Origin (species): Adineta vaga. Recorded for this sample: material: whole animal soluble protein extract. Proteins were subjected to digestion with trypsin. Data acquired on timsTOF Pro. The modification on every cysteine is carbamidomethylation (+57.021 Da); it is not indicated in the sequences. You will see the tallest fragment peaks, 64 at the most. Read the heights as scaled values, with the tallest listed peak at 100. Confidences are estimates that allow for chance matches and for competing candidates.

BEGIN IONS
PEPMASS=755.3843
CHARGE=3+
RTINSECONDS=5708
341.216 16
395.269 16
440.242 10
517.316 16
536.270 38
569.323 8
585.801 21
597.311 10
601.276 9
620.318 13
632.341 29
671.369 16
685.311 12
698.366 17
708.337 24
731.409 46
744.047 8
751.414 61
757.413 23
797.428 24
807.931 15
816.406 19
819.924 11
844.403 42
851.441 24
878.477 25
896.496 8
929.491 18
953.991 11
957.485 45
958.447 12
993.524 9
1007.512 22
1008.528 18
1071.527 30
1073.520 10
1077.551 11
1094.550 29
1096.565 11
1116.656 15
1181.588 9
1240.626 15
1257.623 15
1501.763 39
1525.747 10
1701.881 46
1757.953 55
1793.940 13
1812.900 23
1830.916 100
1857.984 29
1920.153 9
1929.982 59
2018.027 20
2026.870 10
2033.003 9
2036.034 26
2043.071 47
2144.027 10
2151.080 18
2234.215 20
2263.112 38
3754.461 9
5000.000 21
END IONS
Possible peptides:
1. LDEDKSGVINVSEFVDAWLK, very high, 99%
Molecular formula: C102H158N24O34 | Calculated monoisotopic mass: 2263.1372 Da | Mass error: -2.7 ppm | Intensity explained: 40% | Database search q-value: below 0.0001
Annotation:
| m/z | ion |
|---|---|
| 517.316 | y4 |
| 536.270 | b10 2+ |
| 585.801 | b11 2+ |
| 597.311 | y10 2+ |
| 601.276 | b5 |
| 620.318 | b12-H2O 2+ |
| 632.341 | y5 |
| 731.409 | y6 |
| 751.414 | y13-H2O 2+ |
| 816.406 | a8 |
| 844.403 | b8 |
| 878.477 | y7 |
| 896.496 | y16 2+ |
| 929.491 | a9 |
| 953.991 | y17 2+ |
| 957.485 | b9 |
| 1007.512 | y8 |
| 1071.527 | b10 |
| 1094.550 | y9 |
| 1240.626 | b12-NH3 |
| 1257.623 | b12 |
| 2018.027 | y18-H2O |
| 2036.034 | y18 |
| 2151.080 | y19 |